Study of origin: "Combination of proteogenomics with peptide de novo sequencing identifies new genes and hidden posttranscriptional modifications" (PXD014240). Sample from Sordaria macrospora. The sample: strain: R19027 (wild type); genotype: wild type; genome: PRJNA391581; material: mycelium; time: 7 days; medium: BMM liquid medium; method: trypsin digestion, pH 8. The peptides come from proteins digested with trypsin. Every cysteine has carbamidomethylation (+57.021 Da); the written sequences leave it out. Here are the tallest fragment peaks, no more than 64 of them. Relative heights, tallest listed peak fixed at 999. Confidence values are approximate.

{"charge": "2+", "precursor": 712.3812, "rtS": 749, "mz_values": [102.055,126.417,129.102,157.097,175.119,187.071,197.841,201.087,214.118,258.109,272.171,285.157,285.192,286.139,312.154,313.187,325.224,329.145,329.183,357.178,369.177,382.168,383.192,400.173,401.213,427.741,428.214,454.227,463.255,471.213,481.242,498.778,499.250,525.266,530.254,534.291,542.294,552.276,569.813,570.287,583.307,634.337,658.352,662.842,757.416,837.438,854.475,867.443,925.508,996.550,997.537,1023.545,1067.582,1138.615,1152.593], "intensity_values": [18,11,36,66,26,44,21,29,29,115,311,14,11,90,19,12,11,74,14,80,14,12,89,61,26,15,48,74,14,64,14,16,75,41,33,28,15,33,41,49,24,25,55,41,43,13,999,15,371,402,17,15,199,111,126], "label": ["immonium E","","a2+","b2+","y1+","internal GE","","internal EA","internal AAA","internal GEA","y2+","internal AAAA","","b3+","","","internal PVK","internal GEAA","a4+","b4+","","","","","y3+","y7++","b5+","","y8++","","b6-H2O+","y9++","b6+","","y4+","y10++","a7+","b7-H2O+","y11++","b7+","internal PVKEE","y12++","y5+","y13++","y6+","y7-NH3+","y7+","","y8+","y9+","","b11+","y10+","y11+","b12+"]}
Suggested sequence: VGEAAAAPVKEEPR - 99%
Modifications: none; Formula: C61H102N18O21; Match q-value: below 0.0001; Organism: Sordaria macrospora; Order not fixed by the main ion series: none